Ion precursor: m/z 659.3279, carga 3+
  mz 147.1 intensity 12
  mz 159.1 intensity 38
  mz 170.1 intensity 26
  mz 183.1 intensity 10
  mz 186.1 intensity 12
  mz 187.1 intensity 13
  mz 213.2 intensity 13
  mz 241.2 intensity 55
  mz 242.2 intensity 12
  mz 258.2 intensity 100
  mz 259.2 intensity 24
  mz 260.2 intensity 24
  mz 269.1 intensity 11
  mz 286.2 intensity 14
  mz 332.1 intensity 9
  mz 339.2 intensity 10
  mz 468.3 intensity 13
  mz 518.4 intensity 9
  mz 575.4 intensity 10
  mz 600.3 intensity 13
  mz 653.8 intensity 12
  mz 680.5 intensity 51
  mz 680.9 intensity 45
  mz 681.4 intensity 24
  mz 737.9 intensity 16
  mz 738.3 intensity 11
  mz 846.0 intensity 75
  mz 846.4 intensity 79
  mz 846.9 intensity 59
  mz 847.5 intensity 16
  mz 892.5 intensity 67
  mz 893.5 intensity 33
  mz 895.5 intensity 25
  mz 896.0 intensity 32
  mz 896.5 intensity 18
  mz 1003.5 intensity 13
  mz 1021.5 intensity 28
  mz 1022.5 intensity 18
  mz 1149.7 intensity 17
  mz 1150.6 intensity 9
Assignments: 147.1 [y1], 159.1 [immonium W], 258.2 [a2], 260.2 [y2], 286.2 [b2], 518.4 [y4], 575.4 [y9++], 680.5 [y11++], 681.4 [y5], 737.9 [y12++], 846.0 [y14++], 892.5 [y7], 893.5 [y7 iso1], 895.5 [y15++], 1003.5 [y8-H2O], 1021.5 [y8], 1022.5 [y8 iso1], 1149.7 [y9], 1150.6 [y9 iso1]
Peptide matches:
  WVSEDPLKEPNYEEIK 99%
PTMs: none
Molecular formula: C90H134N20O30
Calculated mass: 1974.9575 Da
Error: +2.2 ppm
Protein: Alkyl hydroperoxide reductase/ Thiol specific antioxidant/ Mal allergen (Nmar_0275, A9A343)
Observed mass: 1974.962 Da
Order not shown by the fragments: S3-E4, P6-L7, P10-N11

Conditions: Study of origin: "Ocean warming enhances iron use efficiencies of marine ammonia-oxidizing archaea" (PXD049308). Sample species: Nitrosopumilus maritimus SCM1. Sample details: strain: SCM1; material: whole cells; medium: trace metal clean medium with 1 mM ammonia. Digestion of the proteins employed trypsin. The peptides were measured on Orbitrap Fusion. Fragments were measured at unit resolution, so match them within 0.5 m/z.